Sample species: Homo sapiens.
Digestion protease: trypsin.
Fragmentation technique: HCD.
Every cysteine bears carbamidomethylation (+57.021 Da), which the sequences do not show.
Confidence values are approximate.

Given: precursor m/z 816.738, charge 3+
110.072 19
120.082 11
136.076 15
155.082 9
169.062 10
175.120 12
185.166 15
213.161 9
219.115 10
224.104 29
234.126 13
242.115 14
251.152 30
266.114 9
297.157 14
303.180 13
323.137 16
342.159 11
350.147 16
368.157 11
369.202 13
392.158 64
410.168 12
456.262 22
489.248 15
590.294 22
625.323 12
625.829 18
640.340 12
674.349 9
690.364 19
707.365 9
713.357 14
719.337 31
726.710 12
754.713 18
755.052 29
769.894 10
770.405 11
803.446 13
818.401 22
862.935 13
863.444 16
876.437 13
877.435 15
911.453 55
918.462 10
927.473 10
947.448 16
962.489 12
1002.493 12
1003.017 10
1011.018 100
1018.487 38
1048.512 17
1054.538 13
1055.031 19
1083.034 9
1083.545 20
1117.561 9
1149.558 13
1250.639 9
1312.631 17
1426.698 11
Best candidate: (+42.01)-SGPGSPAQWLLYTHPTHSWQR (confident, 99%)
Modifications: acetylation on the N-terminus | Theoretical neutral mass: 2447.1771 Da | Matched intensity: 49% | Backbone bonds with an ion: 15 of 20 | Protein match: Sialidase-2 (NEU2, Q9Y3R4) | Taxon: Homo sapiens | Residues whose order the peaks leave open: S1-G2, A7-Q8, P15-T16, H17-S18
Fragment assignments:
- 110.07: imm H
- 136.08: imm Y
- 169.06: b2-H2O
- 175.12: y1
- 224.10: int(PGS-H2O)
- 242.12: int(PGS)
- 266.11: b3-H2O
- 297.16: int(PAQ)
- 303.18: y2
- 323.14: b4-H2O
- 410.17: b5-H2O
- 489.25: y3
- 713.36: y5
- 754.71: y19³⁺
- 755.05: y19³⁺ isotope
- 769.89: y12²⁺
- 862.94: y13²⁺
- 863.44: y13²⁺ isotope
- 911.45: y7
- 918.46: y14-NH3²⁺
- 962.49: y15²⁺
- 1002.49: y16-NH3²⁺
- 1011.02: y16²⁺
- 1048.51: y8
- 1054.54: y17²⁺
- 1055.03: y17²⁺ isotope
- 1083.03: y18²⁺
- 1149.56: y9
- 1312.63: y10